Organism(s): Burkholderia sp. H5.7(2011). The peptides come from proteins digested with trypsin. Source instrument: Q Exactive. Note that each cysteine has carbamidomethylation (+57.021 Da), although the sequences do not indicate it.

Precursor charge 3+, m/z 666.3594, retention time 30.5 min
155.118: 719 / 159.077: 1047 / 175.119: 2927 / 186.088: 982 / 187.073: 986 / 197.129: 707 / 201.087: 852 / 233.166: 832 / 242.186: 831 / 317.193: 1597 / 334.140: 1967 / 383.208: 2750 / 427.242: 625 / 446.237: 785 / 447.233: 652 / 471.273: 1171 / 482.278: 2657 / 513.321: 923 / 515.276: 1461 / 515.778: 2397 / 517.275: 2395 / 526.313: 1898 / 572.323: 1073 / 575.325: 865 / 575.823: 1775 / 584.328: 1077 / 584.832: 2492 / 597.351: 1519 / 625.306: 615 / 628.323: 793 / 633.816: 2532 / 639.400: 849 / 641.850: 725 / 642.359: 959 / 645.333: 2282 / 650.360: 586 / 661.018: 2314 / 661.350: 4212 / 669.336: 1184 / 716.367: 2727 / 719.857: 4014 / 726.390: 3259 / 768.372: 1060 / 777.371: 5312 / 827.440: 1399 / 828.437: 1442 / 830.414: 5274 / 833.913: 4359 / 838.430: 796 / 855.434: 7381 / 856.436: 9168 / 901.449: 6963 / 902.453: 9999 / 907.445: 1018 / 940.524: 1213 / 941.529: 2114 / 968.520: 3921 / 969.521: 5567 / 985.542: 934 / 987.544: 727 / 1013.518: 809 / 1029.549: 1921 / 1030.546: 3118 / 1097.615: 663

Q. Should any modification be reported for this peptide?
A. None to report.

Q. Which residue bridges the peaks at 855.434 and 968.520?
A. The spacing comes out at 113.086. That corresponds to leucine or isoleucine (L/I), residue mass 113.084.

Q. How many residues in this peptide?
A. Residue count: 19.

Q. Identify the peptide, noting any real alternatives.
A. RAQAVAEEIKANAQAEAAR (confidence 0.99)

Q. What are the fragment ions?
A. 855.434 b8 | 901.449 y9 | 830.414 y8 | 968.520 b9 | 726.390 b7 | 175.119 y1 | 716.367 y7 | 517.275 y5 | 645.333 y6 | 1029.549 y10 | 526.313 b5 | 317.193 y3 | 597.351 b6 | 515.276 y10 2+ | 828.437 a8 M+1 | 827.440 a8 | 940.524 a9 | 584.328 b11 2+ | 575.325 b11-H2O 2+ | 446.237 y4 | 427.242 b4